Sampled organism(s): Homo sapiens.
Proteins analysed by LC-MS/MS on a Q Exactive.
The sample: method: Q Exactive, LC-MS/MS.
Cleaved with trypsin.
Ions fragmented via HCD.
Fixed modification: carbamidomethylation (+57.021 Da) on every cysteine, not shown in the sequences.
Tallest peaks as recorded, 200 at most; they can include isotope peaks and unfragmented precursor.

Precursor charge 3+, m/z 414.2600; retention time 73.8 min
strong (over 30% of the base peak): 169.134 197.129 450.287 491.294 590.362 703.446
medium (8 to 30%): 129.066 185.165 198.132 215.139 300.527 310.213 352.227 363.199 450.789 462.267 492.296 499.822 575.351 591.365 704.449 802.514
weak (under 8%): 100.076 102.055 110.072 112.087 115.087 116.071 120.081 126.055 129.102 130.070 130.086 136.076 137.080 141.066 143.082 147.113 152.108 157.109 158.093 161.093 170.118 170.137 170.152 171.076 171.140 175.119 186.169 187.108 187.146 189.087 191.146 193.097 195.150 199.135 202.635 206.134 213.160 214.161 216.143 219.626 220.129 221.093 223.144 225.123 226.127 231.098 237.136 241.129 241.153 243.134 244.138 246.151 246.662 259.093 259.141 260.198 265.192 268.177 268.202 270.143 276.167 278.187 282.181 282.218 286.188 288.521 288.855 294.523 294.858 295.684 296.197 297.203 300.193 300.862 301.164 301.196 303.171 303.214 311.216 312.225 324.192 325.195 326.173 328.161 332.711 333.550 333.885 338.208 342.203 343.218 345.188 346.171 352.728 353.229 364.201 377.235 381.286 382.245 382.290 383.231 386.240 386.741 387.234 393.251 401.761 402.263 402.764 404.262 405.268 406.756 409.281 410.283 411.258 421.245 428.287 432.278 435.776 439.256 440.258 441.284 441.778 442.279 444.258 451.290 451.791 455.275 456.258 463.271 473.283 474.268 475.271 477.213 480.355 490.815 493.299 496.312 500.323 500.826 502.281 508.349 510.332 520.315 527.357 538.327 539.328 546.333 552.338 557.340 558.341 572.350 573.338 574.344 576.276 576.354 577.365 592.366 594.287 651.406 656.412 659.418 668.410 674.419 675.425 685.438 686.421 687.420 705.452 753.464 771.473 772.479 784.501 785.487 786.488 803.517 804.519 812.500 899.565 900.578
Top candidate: EIVPVLVSTRK [firm]
Formula: C56H101N15O16 | Calculated monoisotopic mass: 1239.7551 Da | Mass error: +2.5 ppm | Matched intensity: 86% | Bond coverage: 9 of 10 | Species: Homo sapiens | Residues whose order the peaks leave open: E1-I2
Fragment annotation: [(102.055, "a1"), (112.087, "imm(R-NH3)"), (129.102, "y1-H2O"), (130.086, "y1-NH3"), (147.113, "y1"), (161.093, "internal-ST-CO"), (169.134, "internal-VP-CO"), (170.137, "internal-VP-CO 13C"), (171.076, "internal-ST-H2O"), (171.140, "internal-VP-CO 13C2"), (185.165, "internal-IV-CO"), (186.169, "internal-IV-CO 13C"), (187.108, "internal-VS"), (189.087, "internal-ST"), (197.129, "internal-VP"), (198.132, "internal-VP 13C"), (199.135, "internal-VP 13C2"), (202.635, "y3++"), (213.160, "internal-IV"), (214.161, "internal-IV 13C"), (215.139, "a2"), (216.143, "a2 13C"), (225.123, "b2-H2O"), (226.127, "b2-H2O 13C"), (243.134, "b2"), (244.138, "b2 13C"), (246.151, "y4++"), (282.181, "internal-LVS-H2O"), (286.188, "y2-NH3"), (295.684, "y5++"), (296.197, "internal-VPV"), (297.203, "internal-VPV 13C"), (300.193, "internal-LVS"), (300.527, "y8+++"), (300.862, "y8+++ 13C"), (301.196, "y8+++ 13C2"), (303.214, "y2"), (310.213, "internal-IVP"), (311.216, "internal-IVP 13C"), (324.192, "b3-H2O"), (325.195, "b3-H2O 13C"), (333.550, "y9+++"), (333.885, "y9+++ 13C"), (342.203, "b3"), (343.218, "y6-H2O++"), (345.188, "internal-STR"), (352.227, "y6++"), (352.728, "y6++ 13C"), (353.229, "y6++ 13C2"), (387.234, "y3-NH3"), (393.251, "y7-NH3++"), (401.761, "y7++"), (402.263, "y7++ 13C"), (402.764, "y7++ 13C2"), (404.262, "y3"), (405.268, "y3 13C"), (409.281, "internal-IVPV"), (410.283, "internal-IVPV 13C"), (411.258, "a4"), (421.245, "b4-H2O"), (439.256, "b4"), (440.258, "b4 13C"), (441.284, "y8-H2O++"), (441.778, "y8-NH3++"), (442.279, "y8-NH3++ 13C"), (444.258, "internal-VSTR"), (450.287, "y8++"), (450.789, "y8++ 13C"), (451.290, "y8++ 13C2"), (451.791, "y8++ 13C3"), (473.283, "y4-H2O"), (474.268, "y4-NH3"), (475.271, "y4-NH3 13C"), (490.815, "y9-H2O++"), (491.294, "y4"), (492.296, "y4 13C"), (493.299, "y4 13C2"), (496.312, "internal-PVLVS"), (499.822, "y9++"), (500.323, "y9++ 13C"), (500.826, "y9++ 13C2"), (510.332, "a5"), (520.315, "b5-H2O"), (538.327, "b5"), (539.328, "b5 13C"), (572.350, "y5-H2O"), (573.338, "y5-NH3"), (574.344, "y5-NH3 13C"), (590.362, "y5"), (591.365, "y5 13C"), (592.366, "y5 13C2"), (651.406, "b6"), (685.438, "y6-H2O"), (686.421, "y6-NH3"), (687.420, "y6-NH3 13C"), (703.446, "y6"), (704.449, "y6 13C"), (705.452, "y6 13C2"), (784.501, "y7-H2O"), (785.487, "y7-NH3"), (786.488, "y7-NH3 13C"), (802.514, "y7"), (803.517, "y7 13C"), (804.519, "y7 13C2"), (899.565, "y8")]